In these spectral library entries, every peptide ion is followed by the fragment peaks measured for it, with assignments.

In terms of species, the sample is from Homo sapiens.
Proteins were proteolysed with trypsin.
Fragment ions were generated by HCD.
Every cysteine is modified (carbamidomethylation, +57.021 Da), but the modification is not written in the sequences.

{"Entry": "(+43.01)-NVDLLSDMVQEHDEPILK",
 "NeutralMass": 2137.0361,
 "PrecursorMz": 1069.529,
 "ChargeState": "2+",
 "ions": {"212.10": 4.3, "214.12": 5.2, "257.12": [13.1, "b2"], "260.20": [14.4, "y2"], "328.19": [4.6, "int VDL"], "329.15": 11.7, "355.12": [11.7, "b3-NH3"], "372.15": [100.0, "b3"], "442.23": 5.5, "457.24": [6.6, "a4"], "468.21": [7.6, "b4-NH3"], "470.33": [33.9, "y4"], "485.24": [72.7, "b4"], "568.12": 4.9, "581.37": [7.1, "y5-H2O"], "598.32": [27.1, "b5"], "599.37": [9.7, "y5"], "669.84": [4.8, "y11++"], "685.35": [5.2, "b6"], "714.28": 3.9, "714.41": [8.7, "y6"], "770.87": [7.0, "y13++"], "782.36": [4.9, "b7-H2O"], "797.88": 12.1, "800.38": [5.0, "b7"], "827.42": [6.9, "y14++"], "851.46": [18.8, "y7"], "883.95": [9.5, "y15++"], "909.94": 3.8, "931.42": [5.1, "b8"], "941.46": [8.0, "y16++"], "980.50": [15.6, "y8"], "991.00": [3.8, "y17++"], "1048.02": 15.6, "1053.64": 3.9, "1060.51": [4.7, "prec-H2O++"], "1061.01": [14.1, "prec-NH3++"], "1064.91": 4.4, "1071.40": 6.5, "1090.54": [5.3, "y9-H2O"], "1091.54": [12.0, "y9-NH3"], "1108.57": [19.4, "y9"], "1184.49": 4.5, "1207.63": [18.5, "y10"], "1281.55": 5.5, "1338.67": [14.6, "y11"], "1394.63": 6.3, "1453.70": [21.2, "y12"], "1497.69": 3.6, "1522.71": [4.5, "y13-H2O"], "1523.72": [5.8, "y13-NH3"], "1524.70": 3.7, "1539.69": [5.5, "b13"], "1540.73": [60.3, "y13"], "1594.75": 13.5, "1596.73": 4.8, "1625.70": 3.7, "1635.79": [3.8, "y14-H2O"], "1653.81": [25.0, "y14"], "1668.72": [10.4, "b14"], "1767.88": 4.5, "1879.85": 3.7, "1881.92": [4.6, "y16"], "1992.90": 4.1}}
Confidence: 99%